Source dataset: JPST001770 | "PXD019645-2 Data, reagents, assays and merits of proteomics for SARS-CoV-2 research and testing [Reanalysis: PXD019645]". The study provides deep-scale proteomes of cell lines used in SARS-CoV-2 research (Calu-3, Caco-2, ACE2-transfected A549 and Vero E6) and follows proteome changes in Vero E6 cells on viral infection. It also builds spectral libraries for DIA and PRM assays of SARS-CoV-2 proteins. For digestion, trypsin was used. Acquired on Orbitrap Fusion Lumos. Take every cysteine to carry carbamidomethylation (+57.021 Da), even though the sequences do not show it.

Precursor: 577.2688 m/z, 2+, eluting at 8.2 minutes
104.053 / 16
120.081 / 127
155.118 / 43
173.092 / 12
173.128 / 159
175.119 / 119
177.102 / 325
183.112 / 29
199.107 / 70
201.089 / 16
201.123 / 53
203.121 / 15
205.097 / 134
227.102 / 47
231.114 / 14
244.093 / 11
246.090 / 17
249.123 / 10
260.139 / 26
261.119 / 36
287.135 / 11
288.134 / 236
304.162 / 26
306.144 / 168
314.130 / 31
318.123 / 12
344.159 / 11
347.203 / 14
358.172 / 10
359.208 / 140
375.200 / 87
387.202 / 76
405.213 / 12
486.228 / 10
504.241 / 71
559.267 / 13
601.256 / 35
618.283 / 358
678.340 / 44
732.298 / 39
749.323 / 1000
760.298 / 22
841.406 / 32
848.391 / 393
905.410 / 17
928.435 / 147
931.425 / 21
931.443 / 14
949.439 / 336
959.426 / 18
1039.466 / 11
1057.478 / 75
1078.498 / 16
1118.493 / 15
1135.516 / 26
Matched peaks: imm(M) at 104.05, imm(F) at 120.08, EA-CO internal at 173.09, TV-CO internal at 173.13, y1 at 175.12, a2 at 177.10, TV-H2O internal at 183.11, EA internal at 201.09, TV internal at 201.12, VM-CO internal at 203.12, b2 at 205.10, VM internal at 231.11, NE internal at 244.09, MN internal at 246.09, FT internal at 249.12, y2-NH3 at 287.14, b3-H2O at 288.13, y2 at 304.16, b3 at 306.14, y3-NH3 at 358.17, y3 at 375.20, b4-H2O at 387.20, b4 at 405.21, y4-H2O at 486.23, y4 at 504.24, y5-NH3 at 601.26, y5 at 618.28, y6-NH3 at 732.30, y6 at 749.32, y7 at 848.39, y8-H2O at 931.43, y8 at 949.44, y9-H2O at 1078.50
Top candidate: GFTVMNEAER
Posterior probability: 0.99
PTMs: none
Precursor mass error: -0.3 ppm
Matched intensity: 82%
Backbone bonds with an ion: 8 of 9
Measured neutral mass: 1152.523 Da